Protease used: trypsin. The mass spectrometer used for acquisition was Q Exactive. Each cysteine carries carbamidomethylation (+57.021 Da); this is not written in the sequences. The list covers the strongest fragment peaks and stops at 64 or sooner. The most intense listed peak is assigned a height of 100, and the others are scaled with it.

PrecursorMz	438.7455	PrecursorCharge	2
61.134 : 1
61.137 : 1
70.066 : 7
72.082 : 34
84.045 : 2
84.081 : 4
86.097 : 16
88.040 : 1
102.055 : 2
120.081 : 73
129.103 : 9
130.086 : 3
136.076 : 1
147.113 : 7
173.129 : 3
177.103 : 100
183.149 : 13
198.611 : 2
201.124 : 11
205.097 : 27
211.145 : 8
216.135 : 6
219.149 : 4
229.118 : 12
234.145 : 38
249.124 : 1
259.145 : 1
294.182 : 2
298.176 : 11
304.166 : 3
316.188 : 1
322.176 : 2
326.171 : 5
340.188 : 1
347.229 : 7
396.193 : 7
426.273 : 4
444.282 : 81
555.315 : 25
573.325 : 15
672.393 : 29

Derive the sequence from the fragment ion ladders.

Precursor (2+) at m/z 438.7455: neutral mass 875.476 Da.

y series, reading in from the C-terminus, initial value water plus a proton (19.018):
y1 147.113: +128.095 = K
y2 234.145: +87.032 = S
y3 347.229: +113.084 = L/I
y4 444.282: +97.053 = P
y5 573.325: +129.043 = E
y6 672.393: +99.068 = V
Intact peptide (MH+) less the final y ion: 204.09 = a gap consistent with F + G

From the N-terminus, the b series, with one proton (1.007) as its origin:
b2 205.097: +204.090 = a gap consistent with F + G
b3 304.166: +99.069 = V

These singly charged ions give only part of the sequence: <204.090>VEPLSK. L is written for L/I.

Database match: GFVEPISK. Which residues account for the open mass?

204.090: GF, 204.090 by calculation
Whole peptide: calculated 875.475 Da, measured 875.476.

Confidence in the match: very strong, 99%
Matched peaks:
177.103 a(2)
444.282 y(4)
120.081 immonium F
234.145 y(2)
72.082 immonium V
672.393 y(6)
205.097 b(2)
555.315 y(5)-H2O
86.097 immonium L/I
573.325 y(5)
183.149 int. PI-CO
229.118 int. VE
201.124 int. IS
298.176 int. PIS
129.103 y(1)-H2O
211.145 int. PI
70.066 immonium P
347.229 y(3)
147.113 y(1)
216.135 y(2)-H2O
326.171 int. VEP
84.081 immonium K-NH3
426.273 y(4)-H2O
130.086 y(1)-NH3
173.129 int. IS-CO
304.166 b(3)
102.055 immonium E
322.176 int. EPI-H2O
84.045 immonium E-H2O
340.188 int. EPI